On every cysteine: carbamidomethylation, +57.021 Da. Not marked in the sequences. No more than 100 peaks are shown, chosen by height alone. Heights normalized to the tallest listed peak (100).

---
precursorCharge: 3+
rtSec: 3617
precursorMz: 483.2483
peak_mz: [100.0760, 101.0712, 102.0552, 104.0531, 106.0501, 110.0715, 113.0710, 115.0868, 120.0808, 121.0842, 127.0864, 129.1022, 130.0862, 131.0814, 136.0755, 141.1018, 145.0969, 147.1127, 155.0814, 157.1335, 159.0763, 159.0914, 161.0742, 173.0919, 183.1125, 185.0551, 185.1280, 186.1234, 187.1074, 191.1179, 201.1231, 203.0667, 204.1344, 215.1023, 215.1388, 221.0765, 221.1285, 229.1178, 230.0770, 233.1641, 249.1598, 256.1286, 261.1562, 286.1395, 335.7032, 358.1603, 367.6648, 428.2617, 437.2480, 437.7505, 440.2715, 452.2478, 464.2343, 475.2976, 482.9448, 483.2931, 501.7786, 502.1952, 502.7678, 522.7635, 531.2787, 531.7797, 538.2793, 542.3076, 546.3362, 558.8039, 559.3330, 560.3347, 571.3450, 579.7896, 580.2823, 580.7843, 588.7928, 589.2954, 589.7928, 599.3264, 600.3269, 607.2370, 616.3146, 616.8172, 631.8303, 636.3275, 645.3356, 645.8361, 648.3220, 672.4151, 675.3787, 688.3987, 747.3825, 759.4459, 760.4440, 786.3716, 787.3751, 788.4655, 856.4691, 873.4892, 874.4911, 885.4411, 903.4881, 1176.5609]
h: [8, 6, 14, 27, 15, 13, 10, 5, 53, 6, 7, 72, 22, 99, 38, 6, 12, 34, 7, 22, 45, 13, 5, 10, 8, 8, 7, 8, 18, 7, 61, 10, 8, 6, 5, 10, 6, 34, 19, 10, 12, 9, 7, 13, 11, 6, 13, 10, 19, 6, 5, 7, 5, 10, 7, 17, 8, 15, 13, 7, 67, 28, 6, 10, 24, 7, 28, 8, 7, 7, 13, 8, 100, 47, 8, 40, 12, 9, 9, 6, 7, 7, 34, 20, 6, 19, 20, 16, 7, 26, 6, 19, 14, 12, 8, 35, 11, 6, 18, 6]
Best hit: SAIDGMNSIARGQK, confident, 98%
Modifications: none | Molecular formula: C58H102N20O21S | Backbone bonds with an ion: 9 of 13 | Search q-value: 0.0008 | Organism: Homo sapiens | Neutral mass: 1446.723 Da
Interpreted peaks: 101.0712 is Q immonium, 104.0531 is M immonium, 129.1022 is y1-H2O, 130.0862 is y1-NH3, 131.0814 is a2, 147.1127 is y1, 159.0763 is b2, 286.1395 is int IDG, 428.2617 is int SIAR, 437.2480 is y8++, 437.7505 is y8++ 13C, 502.7678 is y9++, 522.7635 is y10-NH3++, 531.2787 is y10++, 531.7797 is y10++ 13C, 542.3076 is y5-NH3, 559.3330 is y5, 560.3347 is y5 13C, 579.7896 is y11-H2O++, 580.2823 is y11-NH3++, 580.7843 is y11-NH3++ 13C, 588.7928 is y11++, 589.2954 is y11++ 13C, 589.7928 is y11++ 13C2, 636.3275 is y12-H2O++, 645.3356 is y12++, 645.8361 is y12++ 13C, 672.4151 is y6, 759.4459 is y7, 760.4440 is y7 13C, 856.4691 is y8-NH3, 873.4892 is y8, 874.4911 is y8 13C

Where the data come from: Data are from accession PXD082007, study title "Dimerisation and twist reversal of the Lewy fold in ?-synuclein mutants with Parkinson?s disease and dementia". The specimen is from Homo sapiens. Experimental condition: material: brain; extract: sarkosyl-insoluble fraction; method: label-free LC-MS/MS, Q Exactive Plus. Protease used: trypsin. The technique used to fragment the peptides was HCD.